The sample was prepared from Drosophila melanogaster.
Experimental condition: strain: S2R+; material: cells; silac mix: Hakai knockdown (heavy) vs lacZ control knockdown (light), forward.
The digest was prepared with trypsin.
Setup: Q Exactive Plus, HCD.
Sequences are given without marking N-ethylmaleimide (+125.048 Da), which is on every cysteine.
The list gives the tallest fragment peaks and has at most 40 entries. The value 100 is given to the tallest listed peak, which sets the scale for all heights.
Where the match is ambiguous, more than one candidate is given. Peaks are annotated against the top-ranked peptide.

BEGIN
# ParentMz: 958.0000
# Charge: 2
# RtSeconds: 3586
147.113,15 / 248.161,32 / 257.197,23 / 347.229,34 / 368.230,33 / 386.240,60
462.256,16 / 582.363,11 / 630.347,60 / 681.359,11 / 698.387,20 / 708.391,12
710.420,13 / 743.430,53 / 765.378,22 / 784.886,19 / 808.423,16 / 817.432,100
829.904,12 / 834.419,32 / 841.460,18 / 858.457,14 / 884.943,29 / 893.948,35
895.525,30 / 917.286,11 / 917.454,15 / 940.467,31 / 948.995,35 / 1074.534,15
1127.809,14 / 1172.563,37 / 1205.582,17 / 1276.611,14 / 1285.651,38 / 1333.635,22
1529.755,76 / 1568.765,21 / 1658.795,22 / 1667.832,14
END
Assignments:
ion	m/z
y1	147.113
y2	248.161
y3	347.229
y4	462.256
y6	630.347
y7	743.430
y8	858.457
y10	1074.534
y11	1205.582
y12	1276.611
y13	1333.635
y15	1529.755
y15 2+	765.378
y16	1658.795
y16 2+	829.904
y17 2+	893.948
b2	257.197
b3	386.240
b5	582.363
b7	710.420
b8	841.460
b11	1172.563
b12	1285.651
b15	1568.765
b15 2+	784.886
b16	1667.832
b16 2+	834.419
b17 2+	884.943
b3-H2O	368.230
p-H2O 2+	948.995
Candidate sequences:
1. KKEPVGAMSEDLPADVTK [99%]
Mods: none | Chemical formula: C82H139N21O29S | Precursor error: +4.5 ppm | Organism: Drosophila melanogaster | Observed mass: 1913.985 Da | Order not fixed by the main ion series: P4-V5, S9-E10, P13-A14